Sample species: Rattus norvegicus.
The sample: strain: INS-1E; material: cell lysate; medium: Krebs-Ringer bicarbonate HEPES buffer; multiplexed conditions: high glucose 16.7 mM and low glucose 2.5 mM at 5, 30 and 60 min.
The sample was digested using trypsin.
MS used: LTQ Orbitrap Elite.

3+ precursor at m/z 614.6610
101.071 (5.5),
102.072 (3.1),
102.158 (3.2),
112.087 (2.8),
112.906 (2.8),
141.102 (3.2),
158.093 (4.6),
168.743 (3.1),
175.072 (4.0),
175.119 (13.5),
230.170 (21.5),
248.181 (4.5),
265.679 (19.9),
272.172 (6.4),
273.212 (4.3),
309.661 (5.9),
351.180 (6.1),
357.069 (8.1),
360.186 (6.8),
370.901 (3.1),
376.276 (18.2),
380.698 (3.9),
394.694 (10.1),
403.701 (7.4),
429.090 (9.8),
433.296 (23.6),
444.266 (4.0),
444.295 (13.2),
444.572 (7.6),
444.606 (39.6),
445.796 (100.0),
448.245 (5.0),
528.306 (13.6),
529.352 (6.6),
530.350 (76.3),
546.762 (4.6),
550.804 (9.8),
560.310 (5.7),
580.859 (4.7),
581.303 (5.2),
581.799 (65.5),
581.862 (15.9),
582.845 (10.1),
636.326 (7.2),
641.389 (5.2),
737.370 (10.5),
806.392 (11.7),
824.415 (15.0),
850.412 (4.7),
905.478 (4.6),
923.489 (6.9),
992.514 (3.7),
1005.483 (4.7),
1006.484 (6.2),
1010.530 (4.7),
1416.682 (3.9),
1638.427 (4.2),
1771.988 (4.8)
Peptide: [TMT6plex]-AM[Oxidation]STTSVSSSQPGK[TMT6plex], 0.99
Monoisotopic mass: 1840.9606 Da
Error: +0.3 ppm
Bond coverage: 6 of 13
Species: Rattus norvegicus
Observed mass: 1840.961 Da
Order not shown by the fragments: A1-M2, S3-T4, S6-Q11
Assigned peaks:
imm. Q: 101.071
intact tag: 230.170
y3++: 265.679
a1: 273.212
y1: 376.276
y2: 433.296
b2: 448.245
y3: 530.350
b4: 636.326
b5: 737.370
b6-H2O: 806.392